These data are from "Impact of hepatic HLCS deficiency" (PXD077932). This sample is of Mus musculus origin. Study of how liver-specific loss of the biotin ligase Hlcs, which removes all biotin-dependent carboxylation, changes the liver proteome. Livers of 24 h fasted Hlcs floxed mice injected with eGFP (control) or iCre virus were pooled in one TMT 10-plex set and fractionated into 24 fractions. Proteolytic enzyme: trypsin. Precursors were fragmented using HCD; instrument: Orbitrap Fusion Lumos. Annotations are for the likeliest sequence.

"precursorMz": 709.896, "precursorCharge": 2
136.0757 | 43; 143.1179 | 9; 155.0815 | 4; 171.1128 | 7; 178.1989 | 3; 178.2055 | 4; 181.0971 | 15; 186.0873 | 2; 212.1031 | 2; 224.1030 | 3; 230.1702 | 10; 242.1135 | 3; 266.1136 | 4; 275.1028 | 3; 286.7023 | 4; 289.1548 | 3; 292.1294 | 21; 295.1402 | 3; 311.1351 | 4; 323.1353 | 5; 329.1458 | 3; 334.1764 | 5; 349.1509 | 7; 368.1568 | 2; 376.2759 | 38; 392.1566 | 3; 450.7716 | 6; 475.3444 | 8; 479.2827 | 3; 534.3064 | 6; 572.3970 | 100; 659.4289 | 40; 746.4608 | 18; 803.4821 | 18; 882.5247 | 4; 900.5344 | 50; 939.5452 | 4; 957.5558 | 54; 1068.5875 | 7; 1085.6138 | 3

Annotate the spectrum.
y1+ 376.28, y2+ 475.34, y3+ 572.40, y4+ 659.43, y5+ 746.46, y6+ 803.48, y7+ 900.53, y7++ 450.77, y8+ 957.56, y8++ 479.28, y9+ 1085.61, b2+ 171.11, b3+ 334.18, y7-H2O+ 882.52, y8-H2O+ 939.55, y9-NH3+ 1068.59, y9-H2O++ 534.31, a2+ 143.12, GP internal 155.08, QG internal 186.09, GPG internal 212.10, PGS-H2O internal 224.10, PGS internal 242.11, YQ internal 292.13, PGSS internal 329.15, YQG internal 349.15, Y immonium 136.08, intact tag 230.17

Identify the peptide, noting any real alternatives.
AVYQGPGSSPVK[+229.1629], probability 0.99

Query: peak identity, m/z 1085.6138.
That peak, m/z 1085.6138, is y9+: the last 9 residues (QGPGSSPVK), charge 1+.

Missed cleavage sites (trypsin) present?
Missed cleavages: none.

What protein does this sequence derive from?
Catechol O-methyltransferase (Comt, O88587), residues 253 to 264.